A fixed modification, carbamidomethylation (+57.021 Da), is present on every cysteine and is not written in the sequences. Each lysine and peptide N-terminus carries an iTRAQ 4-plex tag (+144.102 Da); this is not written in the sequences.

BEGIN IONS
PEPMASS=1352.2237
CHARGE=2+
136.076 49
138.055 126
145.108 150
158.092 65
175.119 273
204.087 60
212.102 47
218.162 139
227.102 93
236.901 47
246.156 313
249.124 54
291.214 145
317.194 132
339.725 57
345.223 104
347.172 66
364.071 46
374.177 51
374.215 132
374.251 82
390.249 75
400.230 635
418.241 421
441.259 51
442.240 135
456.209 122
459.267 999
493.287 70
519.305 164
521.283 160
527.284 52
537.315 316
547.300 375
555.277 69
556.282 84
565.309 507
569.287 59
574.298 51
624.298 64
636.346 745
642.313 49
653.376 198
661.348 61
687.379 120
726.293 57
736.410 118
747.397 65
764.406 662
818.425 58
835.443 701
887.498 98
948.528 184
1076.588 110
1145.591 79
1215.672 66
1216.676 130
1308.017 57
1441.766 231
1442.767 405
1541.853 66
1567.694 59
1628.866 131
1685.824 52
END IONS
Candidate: TATFAQALQSVPETQVSILDNGLR
How sure: very high, 99%
Elemental formula: C115[13C]3H195N32[15N]O39; Precursor error: -1.2 ppm; Intensity explained: 79%; Bond coverage: 17 of 23; From protein: Cytochrome b-c1 complex subunit 1, mitochondrial (Uqcrc1, Q9CZ13); Organism: Mus musculus; Peptide ends: one end was not made by the enzyme
Matched peaks: 175.119 y1, 345.223 y3, 459.267 y4, 574.298 y5, 687.379 y6, 887.498 y8, 1215.672 y11, 1441.766 y13, 246.156 b1, 317.194 b2, 418.241 b3, 565.309 b4, 636.346 b5, 764.406 b6, 835.443 b7, 948.528 b8, 1076.588 b9, 158.092 y1-NH3, 441.259 y4-H2O, 442.240 y4-NH3, 556.282 y5-H2O, 400.230 b3-H2O, 547.300 b4-H2O, 818.425 b7-NH3, 218.162 a1, 390.249 a3, 537.315 a4, 736.410 a6, 227.102 int PE, 249.124 int TF, 347.172 int FAQ, 456.209 int PETQ, 555.277 int PETQV, 642.313 int PETQVS, 145.108 whole tag, 1442.767 y13 iso1

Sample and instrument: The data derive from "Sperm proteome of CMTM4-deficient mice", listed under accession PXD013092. Organism of origin: Mus musculus. The sample: material: sperm; itraq mix: Cmtm4 knockout and wild type. The enzyme used for digestion was trypsin. Acquisition was done on Q Exactive.